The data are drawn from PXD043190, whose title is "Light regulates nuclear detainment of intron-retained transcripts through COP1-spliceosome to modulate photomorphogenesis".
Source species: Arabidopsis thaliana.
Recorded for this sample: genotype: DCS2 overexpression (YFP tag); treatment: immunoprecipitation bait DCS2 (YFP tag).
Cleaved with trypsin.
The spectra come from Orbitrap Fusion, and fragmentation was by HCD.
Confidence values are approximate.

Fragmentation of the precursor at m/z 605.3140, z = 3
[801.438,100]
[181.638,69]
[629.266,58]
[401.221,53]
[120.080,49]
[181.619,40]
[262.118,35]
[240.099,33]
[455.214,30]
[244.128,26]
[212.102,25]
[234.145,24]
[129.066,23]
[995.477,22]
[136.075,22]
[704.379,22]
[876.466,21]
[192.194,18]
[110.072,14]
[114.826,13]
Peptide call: [-17.0265]-QQFNQIGLTPEEVISK [90%]
Modified residues: cyclisation to pyroglutamate on the N-terminus
Calculated monoisotopic mass: 1812.9258 Da
Precursor error: -3.1 ppm
Explained intensity: 65%
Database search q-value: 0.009
Precursor neutral mass: 1812.920 Da
Residues whose order the peaks leave open: Q1-Q2, F3-Q5, I6-T9, E11-I14, S15-K16
Fragment ions:
[801.438,100] "y7"
[181.638,69] "?"
[629.266,58] "b5"
[401.221,53] "y7(2+)"
[120.080,49] "imm(F)"
[181.619,40] "?"
[262.118,35] "FN internal"
[240.099,33] "b2"
[455.214,30] "PEEV internal"
[244.128,26] "?"
[212.102,25] "a2"
[234.145,24] "y2"
[129.066,23] "?"
[995.477,22] "b9-H2O"
[136.075,22] "?"
[704.379,22] "y6"
[876.466,21] "?"
[192.194,18] "?"
[110.072,14] "?"
[114.826,13] "?"